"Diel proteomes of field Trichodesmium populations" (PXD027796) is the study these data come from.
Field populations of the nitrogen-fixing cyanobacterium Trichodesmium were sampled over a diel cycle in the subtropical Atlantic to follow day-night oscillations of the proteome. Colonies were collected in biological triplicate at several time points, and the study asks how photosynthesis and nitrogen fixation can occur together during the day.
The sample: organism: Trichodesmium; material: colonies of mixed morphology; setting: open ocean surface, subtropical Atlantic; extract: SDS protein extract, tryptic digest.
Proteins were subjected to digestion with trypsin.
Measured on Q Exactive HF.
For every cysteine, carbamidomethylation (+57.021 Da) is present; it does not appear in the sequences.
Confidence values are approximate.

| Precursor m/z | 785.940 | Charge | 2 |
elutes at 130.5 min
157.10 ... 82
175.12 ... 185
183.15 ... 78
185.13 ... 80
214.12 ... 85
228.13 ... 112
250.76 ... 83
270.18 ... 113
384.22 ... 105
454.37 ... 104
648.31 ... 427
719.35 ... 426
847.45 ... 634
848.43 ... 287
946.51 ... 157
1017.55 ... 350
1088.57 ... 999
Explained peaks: 157.10 is b2, 175.12 is y1, 214.12 is internal-NV, 228.13 is internal-LN, 270.18 is b3, 384.22 is b4, 648.31 is y6, 719.35 is y7, 847.45 is y8, 946.51 is y9, 1017.55 is y10
Ranked matches: {"GVLNVAAVKAPGFGDR": "99%"}
Modified residues: none
Intensity explained: 62%
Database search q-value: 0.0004
Residues whose order the peaks leave open: G1-V2, V5-A6, P11-D15